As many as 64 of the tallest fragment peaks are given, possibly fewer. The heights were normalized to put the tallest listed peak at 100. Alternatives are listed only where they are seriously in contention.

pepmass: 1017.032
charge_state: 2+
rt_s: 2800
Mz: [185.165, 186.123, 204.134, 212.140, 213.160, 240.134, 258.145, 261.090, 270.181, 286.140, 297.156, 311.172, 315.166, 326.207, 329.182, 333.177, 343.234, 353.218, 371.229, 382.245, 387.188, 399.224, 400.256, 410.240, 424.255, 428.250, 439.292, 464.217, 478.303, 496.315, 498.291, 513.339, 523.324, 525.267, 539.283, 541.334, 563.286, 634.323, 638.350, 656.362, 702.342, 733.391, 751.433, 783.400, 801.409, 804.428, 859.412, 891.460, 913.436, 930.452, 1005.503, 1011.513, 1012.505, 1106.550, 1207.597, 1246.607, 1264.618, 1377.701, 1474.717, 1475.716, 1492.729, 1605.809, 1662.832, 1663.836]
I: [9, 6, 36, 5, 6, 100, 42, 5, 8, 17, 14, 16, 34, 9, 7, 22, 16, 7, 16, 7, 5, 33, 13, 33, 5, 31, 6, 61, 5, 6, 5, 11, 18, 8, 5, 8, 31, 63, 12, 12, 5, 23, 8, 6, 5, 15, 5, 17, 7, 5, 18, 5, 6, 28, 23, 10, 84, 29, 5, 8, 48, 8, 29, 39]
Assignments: 204.134 (y2), 333.177 (y3), 464.217 (y4), 563.286 (y5), 634.323 (y6), 733.391 (y7), 804.428 (y8), 891.460 (y9), 1005.503 (y10), 1106.550 (y11), 1207.597 (y12), 1264.618 (y13), 1377.701 (y14), 1492.729 (y15), 1605.809 (y16), 1662.832 (y17), 258.145 (b3), 371.229 (b4), 428.250 (b5), 541.334 (b6), 656.362 (b7), 186.123 (y2-H2O), 315.166 (y3-H2O), 1246.607 (y13-H2O), 1474.717 (y15-H2O), 1475.716 (y15-NH3), 240.134 (b3-H2O), 353.218 (b4-H2O), 410.240 (b5-H2O), 523.324 (b6-H2O), 638.350 (b7-H2O), 751.433 (b8-H2O), 343.234 (a4), 400.256 (a5), 513.339 (a6), 185.165 (internal VI-CO), 213.160 (internal VI), 261.090 (internal ME), 270.181 (internal VIG), 286.140 (internal GID), 329.182 (internal SAVA), 387.188 (internal DLGT), 399.224 (internal IGID), 1663.836 (y17 13C)
Assignment: GTVIGIDLGTTNSAVAVMEGK (0.99)
Modifications: none | Chemical formula: C86H149N23O31S | Theoretical neutral mass: 2032.0511 Da | Backbone bonds with an ion: 17 of 20 | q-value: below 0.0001 | Species: Chaetomium thermophilum | Order not fixed by the main ion series: G1-V3, G20-K21

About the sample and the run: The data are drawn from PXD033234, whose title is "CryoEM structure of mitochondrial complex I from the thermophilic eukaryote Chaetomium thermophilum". Origin (species): Thermochaetoides thermophila. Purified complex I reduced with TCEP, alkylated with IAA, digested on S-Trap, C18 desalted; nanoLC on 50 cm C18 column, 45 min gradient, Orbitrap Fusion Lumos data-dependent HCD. Sample conditions: material: purified mitochondrial complex I. Digest: trypsin. Acquisition details: instrument Orbitrap Fusion Lumos, fragmentation HCD.